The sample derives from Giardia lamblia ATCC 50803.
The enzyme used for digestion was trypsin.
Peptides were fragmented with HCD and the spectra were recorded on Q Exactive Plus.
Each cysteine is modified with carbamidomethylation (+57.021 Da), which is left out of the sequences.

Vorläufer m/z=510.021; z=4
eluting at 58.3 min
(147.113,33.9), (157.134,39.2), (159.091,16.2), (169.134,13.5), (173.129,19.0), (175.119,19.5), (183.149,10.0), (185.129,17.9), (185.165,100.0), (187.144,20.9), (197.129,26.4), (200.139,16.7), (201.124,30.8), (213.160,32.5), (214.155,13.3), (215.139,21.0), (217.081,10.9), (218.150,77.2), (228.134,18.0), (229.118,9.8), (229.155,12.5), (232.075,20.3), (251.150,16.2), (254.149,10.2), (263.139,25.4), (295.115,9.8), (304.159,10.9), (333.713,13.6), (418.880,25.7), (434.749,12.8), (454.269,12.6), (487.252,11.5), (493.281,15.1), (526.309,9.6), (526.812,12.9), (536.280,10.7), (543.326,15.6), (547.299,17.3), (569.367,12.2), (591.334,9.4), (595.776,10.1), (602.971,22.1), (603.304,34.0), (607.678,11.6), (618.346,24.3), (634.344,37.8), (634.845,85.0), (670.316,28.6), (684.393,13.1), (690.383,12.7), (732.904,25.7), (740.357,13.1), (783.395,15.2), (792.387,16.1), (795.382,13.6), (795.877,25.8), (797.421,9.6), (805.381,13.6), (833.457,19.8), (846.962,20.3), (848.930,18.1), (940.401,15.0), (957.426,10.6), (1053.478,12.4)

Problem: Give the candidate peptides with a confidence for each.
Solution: IVQLEAERDDLHATLDAK - very strong, 99%

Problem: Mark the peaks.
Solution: y1 147.113, a2 185.165, y2-H2O 200.139, y2-NH3 201.124, b2 213.160, y2 218.150, y8++ 434.749, y6 618.346, y14++ 792.387, y15++ 848.930

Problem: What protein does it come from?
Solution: Axoneme-associated protein GASP-180 (GL50803_0013475, A0A644F9I4, Giardia intestinalis), residues 1446 to 1463.